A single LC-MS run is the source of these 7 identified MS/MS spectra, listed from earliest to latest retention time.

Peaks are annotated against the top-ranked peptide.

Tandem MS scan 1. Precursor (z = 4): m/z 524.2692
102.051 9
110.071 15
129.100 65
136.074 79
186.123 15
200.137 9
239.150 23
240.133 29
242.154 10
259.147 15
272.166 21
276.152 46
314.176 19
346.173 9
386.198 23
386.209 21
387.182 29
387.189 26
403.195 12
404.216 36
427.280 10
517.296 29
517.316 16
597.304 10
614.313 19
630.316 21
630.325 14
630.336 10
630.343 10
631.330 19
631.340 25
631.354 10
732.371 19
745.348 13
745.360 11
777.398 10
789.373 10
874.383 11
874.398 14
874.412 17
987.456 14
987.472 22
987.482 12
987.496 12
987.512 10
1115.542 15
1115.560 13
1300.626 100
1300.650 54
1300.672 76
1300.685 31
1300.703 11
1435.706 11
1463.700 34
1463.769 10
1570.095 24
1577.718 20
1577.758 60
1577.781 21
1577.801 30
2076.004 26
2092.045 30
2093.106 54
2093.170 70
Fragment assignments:
y2: 276.152
y3: 404.216
y4: 517.296
y4^2+: 259.147
y5: 631.340
b2: 186.123
b3: 314.176
b4: 427.280
b12: 1300.650
b13: 1463.700
b13^2+: 732.371
b14: 1577.758
b14^2+: 789.373
y3-H2O: 386.198
y3-NH3: 387.189
y5-NH3: 614.313
y6-NH3: 777.398
y10-NH3^2+: 597.304
a13: 1435.706
imm Y: 136.074
Possible identities: {"GKQLEDGRTLSDYNIQKE": "probable"}

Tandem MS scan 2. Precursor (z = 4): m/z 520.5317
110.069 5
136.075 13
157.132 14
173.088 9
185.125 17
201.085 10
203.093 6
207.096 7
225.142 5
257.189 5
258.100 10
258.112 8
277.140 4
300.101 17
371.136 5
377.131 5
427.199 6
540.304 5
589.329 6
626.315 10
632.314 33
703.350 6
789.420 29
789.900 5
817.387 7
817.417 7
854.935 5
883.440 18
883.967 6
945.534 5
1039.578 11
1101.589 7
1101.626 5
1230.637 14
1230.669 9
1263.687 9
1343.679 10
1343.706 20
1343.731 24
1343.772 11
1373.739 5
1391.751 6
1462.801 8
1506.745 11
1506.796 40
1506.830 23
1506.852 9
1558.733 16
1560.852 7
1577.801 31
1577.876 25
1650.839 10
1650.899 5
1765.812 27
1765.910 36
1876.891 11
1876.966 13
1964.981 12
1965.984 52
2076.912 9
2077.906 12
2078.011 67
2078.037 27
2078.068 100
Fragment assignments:
y3: 427.199
y4: 540.304
y5: 703.350
y6: 817.387
y8: 1101.589
y9: 1230.637
y10: 1343.706
y11: 1506.796
y12: 1577.801
y12^2+: 789.420
y13^2+: 854.935
y14: 1765.910
y14^2+: 883.440
y15^3+: 632.314
y16: 1965.984
b2: 185.125
y12-NH3: 1560.852
y15-H2O: 1876.891
a2: 157.132
int AEG: 258.112
imm H: 110.069
imm Y: 136.075
Possible identities: {"IAEGMAYIERKNYIHRD": "probable"}

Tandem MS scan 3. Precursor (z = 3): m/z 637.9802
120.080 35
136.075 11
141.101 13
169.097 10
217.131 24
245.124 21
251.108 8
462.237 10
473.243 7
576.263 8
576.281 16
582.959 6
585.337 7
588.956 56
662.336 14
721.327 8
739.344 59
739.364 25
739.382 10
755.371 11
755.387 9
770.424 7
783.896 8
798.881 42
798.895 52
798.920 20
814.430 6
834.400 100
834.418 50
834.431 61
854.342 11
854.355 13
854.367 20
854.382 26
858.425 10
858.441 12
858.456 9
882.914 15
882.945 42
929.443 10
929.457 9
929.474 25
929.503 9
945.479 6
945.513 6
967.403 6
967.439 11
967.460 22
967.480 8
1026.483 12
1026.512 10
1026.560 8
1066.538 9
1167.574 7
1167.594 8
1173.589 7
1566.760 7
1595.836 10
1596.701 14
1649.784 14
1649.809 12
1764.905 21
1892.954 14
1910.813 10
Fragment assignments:
y4: 462.237
y5: 576.281
y6: 739.344
y7: 854.367
y8: 967.439
y9: 1066.538
y10: 1167.574
y11^2+: 662.336
y13^2+: 755.371
y14: 1596.701
y14^2+: 798.881
y15^2+: 834.400
y16: 1764.905
y16^2+: 882.914
y16^3+: 588.956
b2: 245.124
b9: 945.479
b9^2+: 473.243
b11: 1173.589
y6-H2O: 721.327
y15-H2O: 1649.784
a2: 217.131
int PA-CO: 141.101
int PA: 169.097
imm F: 120.080
imm Y: 136.075
Possible identities: {"FPASADRTVIDYNGERT": "confident"}

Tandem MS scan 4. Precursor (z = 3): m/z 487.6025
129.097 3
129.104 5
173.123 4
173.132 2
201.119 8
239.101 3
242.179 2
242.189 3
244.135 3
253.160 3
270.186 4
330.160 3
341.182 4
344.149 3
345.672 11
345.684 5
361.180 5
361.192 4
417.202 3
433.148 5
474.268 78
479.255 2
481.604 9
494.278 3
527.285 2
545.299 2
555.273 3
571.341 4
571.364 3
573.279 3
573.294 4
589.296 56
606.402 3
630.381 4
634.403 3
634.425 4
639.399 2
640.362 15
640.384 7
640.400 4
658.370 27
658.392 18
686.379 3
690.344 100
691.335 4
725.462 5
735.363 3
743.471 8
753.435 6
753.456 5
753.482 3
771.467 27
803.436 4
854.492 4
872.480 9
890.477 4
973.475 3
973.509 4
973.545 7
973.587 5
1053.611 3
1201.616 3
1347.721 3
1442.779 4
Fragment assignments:
y3: 361.180
y4: 474.268
y5: 589.296
y6: 690.344
y6^2+: 345.672
y7: 803.436
y8: 890.477
y12: 1347.721
b2: 242.189
b5: 571.341
b6: 658.370
b7: 771.467
b8: 872.480
b9^2+: 494.278
y3-NH3: 344.149
y11-H2O: 1201.616
b6-H2O: 640.362
b7-H2O: 753.456
b8-H2O: 854.492
a6: 630.381
a7: 743.471
p-H2O^3+: 481.604
int TVES: 417.202
Possible identities: {"IKTVESITDIRAD": "confident"}

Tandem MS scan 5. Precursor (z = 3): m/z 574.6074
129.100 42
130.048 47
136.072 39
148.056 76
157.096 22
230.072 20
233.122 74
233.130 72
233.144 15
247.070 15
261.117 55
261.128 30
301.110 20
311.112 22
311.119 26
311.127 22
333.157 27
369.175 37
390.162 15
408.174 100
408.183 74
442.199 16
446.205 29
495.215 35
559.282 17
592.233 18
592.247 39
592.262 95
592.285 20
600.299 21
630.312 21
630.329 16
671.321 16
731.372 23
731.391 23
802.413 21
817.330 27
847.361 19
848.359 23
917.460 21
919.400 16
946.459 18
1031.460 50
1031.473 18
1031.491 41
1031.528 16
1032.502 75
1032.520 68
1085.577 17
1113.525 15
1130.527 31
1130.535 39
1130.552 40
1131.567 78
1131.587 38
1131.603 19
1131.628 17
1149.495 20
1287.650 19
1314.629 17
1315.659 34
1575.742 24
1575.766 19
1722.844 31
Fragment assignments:
y1: 148.056
y2: 311.127
y3: 408.174
y4: 495.215
y5: 592.262
b5: 559.282
b6: 630.329
b7: 731.372
b8: 802.413
b10: 1031.491
b11: 1130.552
b13: 1314.629
y1-H2O: 130.048
y3-H2O: 390.162
b11-NH3: 1113.525
int AND: 301.110
int AKMD: 446.205
Possible identities: {"IAKMDATANDVPSPYE": "confident"}

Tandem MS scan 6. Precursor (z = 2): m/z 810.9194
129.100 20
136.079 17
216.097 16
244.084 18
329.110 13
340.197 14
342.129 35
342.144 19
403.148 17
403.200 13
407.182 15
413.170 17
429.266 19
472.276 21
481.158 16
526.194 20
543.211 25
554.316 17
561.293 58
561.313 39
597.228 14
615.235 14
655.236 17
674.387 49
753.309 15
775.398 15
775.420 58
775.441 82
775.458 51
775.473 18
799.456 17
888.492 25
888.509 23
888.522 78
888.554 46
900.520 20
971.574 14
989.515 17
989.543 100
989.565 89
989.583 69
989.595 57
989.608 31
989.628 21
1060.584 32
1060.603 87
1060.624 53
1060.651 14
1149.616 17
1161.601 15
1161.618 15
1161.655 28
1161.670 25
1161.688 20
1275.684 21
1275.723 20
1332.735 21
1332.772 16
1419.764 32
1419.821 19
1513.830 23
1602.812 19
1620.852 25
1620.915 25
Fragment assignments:
y5: 561.293
y6: 674.387
y7: 775.441
y8: 888.509
y9: 989.565
y10: 1060.603
y11: 1161.655
y12: 1275.684
y13: 1332.735
y14: 1419.764
y9-H2O: 971.574
b4-NH3: 329.110
b6-H2O: 543.211
b7-NH3: 615.235
int TLTI: 429.266
Possible identities: {"SNSGNTATLTISRVEA": "confident"}

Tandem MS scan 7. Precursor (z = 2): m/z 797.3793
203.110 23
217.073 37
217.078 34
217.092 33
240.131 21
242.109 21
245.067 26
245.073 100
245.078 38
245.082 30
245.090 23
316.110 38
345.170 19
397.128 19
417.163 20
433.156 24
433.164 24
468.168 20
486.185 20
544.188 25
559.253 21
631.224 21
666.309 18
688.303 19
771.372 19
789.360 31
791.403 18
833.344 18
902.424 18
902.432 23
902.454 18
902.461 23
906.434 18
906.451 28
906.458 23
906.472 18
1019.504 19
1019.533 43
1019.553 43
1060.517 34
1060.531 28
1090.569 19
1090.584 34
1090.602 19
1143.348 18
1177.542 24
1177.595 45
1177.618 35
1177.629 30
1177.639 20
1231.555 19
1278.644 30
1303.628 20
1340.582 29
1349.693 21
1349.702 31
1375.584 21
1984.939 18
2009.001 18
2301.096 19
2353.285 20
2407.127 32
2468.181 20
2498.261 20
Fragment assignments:
y7: 791.403
y8: 906.434
y9: 1019.533
y10: 1090.569
y11: 1177.595
y12: 1278.644
y13: 1349.693
b2: 245.078
b3: 316.110
b4: 417.163
b7: 688.303
b5-H2O: 486.185
a2: 217.078
int DTES: 433.156
Possible identities: {"DEATSALDTESEKVV": "confident"}

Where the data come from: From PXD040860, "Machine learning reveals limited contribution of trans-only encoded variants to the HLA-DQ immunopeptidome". Sample source (organism): Homo sapiens. The sample: run type: fraction series; strain: IHW09060; material: HLA-homozygous B lymphoblastoid cells; medium: RPMI with 15% fetal bovine serum and sodium pyruvate; extract: HLA-DQ-bound peptides (SPVL3 antibody affinity eluate); fraction: RP-HPLC fraction 19. Proteolytic digestion was not part of the sample preparation. What were the spectra measured on? TripleTOF 5600.